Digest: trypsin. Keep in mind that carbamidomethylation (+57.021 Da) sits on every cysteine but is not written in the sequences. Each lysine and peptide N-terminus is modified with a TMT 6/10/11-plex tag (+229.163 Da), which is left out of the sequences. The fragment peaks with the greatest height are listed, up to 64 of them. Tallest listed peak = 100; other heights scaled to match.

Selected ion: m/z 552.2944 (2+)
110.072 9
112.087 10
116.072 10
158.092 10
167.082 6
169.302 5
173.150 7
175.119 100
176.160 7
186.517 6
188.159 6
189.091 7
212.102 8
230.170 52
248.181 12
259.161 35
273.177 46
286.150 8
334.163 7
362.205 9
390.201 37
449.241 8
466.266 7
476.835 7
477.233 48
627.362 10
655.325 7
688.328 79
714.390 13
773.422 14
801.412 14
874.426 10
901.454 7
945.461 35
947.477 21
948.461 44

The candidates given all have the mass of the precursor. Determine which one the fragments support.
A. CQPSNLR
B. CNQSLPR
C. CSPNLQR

Candidate C. b and y ions matched to peaks: 3 for A, 3 for B and 7 for C.

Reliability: 0.98
Fragment matches: y1 175.119 | b4 688.328 | whole tag 230.170 | b2 477.233 | b1 390.201 | a5 773.422 | b5 801.412 | y6 714.390 | y5 627.362 | y1-NH3 158.092 | imm(R-NH3) 112.087 | a1 362.205 | a2 449.241 | PN internal 212.102 | y2-NH3 286.150